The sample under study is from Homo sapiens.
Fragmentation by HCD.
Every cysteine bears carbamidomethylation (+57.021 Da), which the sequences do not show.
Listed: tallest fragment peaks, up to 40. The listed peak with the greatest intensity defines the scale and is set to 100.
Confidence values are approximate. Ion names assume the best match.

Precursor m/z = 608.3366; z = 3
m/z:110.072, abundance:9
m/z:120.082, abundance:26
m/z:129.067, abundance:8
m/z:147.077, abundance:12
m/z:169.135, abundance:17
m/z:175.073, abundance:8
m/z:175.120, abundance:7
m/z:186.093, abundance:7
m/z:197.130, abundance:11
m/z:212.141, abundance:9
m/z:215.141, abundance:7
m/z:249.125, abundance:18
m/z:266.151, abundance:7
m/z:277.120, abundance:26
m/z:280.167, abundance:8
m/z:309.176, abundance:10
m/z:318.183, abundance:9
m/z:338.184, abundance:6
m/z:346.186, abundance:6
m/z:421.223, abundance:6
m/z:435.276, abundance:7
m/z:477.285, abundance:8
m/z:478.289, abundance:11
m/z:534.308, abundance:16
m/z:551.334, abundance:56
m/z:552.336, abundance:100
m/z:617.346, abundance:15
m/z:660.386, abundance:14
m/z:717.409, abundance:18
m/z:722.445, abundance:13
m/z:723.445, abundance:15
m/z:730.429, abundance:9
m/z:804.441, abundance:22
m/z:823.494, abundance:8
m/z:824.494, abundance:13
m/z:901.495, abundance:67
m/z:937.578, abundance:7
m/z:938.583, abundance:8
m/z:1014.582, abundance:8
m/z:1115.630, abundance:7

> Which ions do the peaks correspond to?
175.120 y(1) | 435.276 y(3) | 660.386 y(5) | 717.409 y(6) | 804.441 y(7) | 901.495 y(8) | 1014.582 y(9) | 1115.630 y(10) | 175.073 b(2) | 147.077 a(2) | 338.184 internal TVH | 534.308 internal PVTVH | 110.072 imm(H) | 120.082 imm(F)

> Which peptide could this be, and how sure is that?
#1 SSPVTVHTLPSGPQLFR - 99%

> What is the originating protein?
Glucocorticoid modulatory element-binding protein 1 (GMEB1, Q9Y692), residues 431 to 447.